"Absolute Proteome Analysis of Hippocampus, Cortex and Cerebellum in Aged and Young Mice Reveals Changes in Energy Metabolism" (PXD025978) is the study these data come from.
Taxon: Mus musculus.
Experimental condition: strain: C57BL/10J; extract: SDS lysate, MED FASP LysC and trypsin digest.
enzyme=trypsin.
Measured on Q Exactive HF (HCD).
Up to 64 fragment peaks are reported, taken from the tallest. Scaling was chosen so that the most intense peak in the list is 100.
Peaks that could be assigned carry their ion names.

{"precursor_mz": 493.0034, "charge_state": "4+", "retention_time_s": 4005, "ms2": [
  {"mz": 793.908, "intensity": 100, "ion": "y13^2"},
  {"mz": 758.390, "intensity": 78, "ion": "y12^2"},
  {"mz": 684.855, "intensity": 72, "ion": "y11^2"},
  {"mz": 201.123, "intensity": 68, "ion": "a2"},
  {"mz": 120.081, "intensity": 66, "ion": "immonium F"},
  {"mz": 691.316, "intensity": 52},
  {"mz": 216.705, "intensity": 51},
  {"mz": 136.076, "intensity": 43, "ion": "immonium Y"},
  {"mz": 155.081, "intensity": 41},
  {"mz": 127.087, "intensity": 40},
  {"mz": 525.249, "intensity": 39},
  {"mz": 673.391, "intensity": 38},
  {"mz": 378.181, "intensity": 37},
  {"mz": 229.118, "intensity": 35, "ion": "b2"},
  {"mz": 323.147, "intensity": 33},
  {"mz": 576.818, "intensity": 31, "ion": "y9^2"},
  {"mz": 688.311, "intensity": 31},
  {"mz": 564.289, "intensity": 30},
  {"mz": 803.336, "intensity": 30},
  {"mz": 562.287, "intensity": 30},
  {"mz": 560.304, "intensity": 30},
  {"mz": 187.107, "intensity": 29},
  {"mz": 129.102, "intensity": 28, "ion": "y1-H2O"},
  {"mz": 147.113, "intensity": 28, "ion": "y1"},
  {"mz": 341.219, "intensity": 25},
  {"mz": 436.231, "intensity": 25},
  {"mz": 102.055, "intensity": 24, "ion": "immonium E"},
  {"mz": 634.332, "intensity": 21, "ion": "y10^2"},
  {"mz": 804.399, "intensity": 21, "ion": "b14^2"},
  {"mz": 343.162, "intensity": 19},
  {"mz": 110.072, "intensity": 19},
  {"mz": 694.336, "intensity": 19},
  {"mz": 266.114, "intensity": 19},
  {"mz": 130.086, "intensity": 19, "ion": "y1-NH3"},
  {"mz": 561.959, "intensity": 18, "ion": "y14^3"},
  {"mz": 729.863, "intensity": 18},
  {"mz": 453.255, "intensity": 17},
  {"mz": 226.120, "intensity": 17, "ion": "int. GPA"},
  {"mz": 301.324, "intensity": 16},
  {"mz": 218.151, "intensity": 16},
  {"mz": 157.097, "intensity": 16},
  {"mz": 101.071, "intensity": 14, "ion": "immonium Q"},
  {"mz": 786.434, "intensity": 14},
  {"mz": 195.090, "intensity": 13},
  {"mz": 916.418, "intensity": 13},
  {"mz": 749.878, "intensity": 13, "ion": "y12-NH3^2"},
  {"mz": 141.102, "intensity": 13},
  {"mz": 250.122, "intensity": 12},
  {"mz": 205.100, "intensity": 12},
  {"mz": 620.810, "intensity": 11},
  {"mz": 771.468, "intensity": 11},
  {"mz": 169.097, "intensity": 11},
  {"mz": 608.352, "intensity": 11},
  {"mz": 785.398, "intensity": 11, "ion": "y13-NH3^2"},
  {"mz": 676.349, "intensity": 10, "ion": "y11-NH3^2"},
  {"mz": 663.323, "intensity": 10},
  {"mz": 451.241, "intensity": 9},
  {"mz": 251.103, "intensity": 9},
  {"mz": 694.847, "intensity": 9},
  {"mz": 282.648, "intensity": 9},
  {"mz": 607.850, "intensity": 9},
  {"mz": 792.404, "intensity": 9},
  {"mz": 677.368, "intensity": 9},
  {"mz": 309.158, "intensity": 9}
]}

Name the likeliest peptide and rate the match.
VEGPAFTDAIRMYRQSK
Match confidence: 0.99